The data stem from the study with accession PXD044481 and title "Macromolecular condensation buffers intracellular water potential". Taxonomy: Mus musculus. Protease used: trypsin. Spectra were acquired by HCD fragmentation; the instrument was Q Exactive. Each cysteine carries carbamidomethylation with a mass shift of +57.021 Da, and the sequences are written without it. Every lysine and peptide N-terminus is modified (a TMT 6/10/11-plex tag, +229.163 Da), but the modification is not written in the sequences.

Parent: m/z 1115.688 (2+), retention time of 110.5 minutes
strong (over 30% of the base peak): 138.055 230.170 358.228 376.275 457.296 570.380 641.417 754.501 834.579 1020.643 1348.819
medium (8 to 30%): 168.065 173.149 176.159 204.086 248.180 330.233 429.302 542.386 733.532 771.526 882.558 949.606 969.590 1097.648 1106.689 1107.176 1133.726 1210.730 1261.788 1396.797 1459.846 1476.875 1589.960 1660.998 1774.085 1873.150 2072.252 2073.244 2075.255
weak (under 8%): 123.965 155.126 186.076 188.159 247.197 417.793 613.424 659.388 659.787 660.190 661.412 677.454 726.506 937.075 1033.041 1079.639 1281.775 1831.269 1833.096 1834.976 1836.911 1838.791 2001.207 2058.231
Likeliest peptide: QVLALQSQLADTKK
Conf.: very high
Formula: C91[13C]12H179N22[15N]3O28
Calculated mass: 2229.3665 Da
Explained intensity: 80%
Backbone bonds with an ion: 13 of 13
Protein match: Myosin-10 (Myh10, Q61879)
Location: 1365-1378
Organism: Mus musculus
Order taken from the database: none
Interpreted peaks: 376.28 is y1, 733.53 is y2, 834.58 is y3, 949.61 is y4, 1020.64 is y5, 1133.73 is y6, 1261.79 is y7, 1348.82 is y8, 1476.88 is y9, 1589.96 is y10, 1661.00 is y11, 1774.09 is y12, 1873.15 is y13, 937.08 is y13²⁺, 358.23 is b1, 457.30 is b2, 570.38 is b3, 641.42 is b4, 754.50 is b5, 882.56 is b6, 969.59 is b7, 1097.65 is b8, 1210.73 is b9, 1281.78 is b10, 1396.80 is b11, 1459.85 is y9-NH3, 1079.64 is b8-H2O, 330.23 is a1, 429.30 is a2, 542.39 is a3, 613.42 is a4, 726.51 is a5, 1106.69 is precursor-H2O²⁺, 1107.18 is precursor-NH3²⁺, 230.17 is whole tag